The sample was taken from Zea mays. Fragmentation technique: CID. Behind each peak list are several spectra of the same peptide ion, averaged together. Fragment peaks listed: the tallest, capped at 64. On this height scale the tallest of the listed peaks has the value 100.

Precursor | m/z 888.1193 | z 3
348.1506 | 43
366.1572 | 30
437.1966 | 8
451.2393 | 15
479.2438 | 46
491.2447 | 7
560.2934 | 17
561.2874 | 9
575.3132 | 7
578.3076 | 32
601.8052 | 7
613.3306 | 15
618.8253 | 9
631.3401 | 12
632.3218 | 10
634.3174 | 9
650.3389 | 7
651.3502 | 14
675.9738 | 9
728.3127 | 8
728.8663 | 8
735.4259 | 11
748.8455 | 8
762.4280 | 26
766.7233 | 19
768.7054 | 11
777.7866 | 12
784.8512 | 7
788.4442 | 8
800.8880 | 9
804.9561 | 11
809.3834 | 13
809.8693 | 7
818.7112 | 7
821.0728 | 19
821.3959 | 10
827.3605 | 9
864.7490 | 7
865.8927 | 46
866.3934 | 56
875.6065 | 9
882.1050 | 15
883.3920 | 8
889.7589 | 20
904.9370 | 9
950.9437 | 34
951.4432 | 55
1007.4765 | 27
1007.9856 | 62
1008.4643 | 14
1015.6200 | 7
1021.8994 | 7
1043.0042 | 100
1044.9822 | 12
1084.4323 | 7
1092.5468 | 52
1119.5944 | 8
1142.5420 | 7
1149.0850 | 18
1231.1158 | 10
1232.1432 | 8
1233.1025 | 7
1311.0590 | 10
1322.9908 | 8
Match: TTYIVALK(ac)DC(cam)PGTHEFLLLDEGK
Conf.: 70%
Next best: TTYIVALKDC(cam)PGTHEFLLLDEGK(ac) (confidence 20%)
Too few site-determining ions to place the modification firmly.
Ions assigned, assuming the first:
348.1506: b3-H2O
366.1572: b3
479.2438: b4
560.2934: b5-H2O
561.2874: y5
578.3076: b5
631.3401: b6-H2O
762.4280: b7
865.8927: y15^2
866.3934: y15^2+i
882.1050: prec-H2O^3
950.9437: y16^2
951.4432: y16^2+i
1007.4765: y17^2
1007.9856: y17^2+i
1043.0042: y18^2
1092.5468: y19^2
1149.0850: y20^2